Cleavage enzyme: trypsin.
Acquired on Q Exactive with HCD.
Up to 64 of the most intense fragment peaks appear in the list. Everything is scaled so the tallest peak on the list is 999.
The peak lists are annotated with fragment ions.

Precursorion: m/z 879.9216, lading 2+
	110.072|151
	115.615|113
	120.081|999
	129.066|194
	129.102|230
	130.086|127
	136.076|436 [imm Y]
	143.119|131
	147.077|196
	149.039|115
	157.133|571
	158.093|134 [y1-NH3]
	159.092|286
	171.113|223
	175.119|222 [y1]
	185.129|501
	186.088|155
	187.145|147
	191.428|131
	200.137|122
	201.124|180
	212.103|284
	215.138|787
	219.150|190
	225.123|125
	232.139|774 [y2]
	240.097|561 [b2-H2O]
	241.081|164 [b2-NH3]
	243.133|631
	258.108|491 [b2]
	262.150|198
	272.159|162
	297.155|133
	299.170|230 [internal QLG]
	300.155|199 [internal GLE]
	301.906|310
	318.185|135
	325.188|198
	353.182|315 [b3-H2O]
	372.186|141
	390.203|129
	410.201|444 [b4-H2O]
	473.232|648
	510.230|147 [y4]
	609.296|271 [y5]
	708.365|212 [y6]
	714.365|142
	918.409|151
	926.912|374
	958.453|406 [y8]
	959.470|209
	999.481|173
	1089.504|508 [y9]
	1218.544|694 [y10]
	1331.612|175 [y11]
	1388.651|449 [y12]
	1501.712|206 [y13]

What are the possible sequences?
EQLGLEMSYVVYDGR
How sure: near certain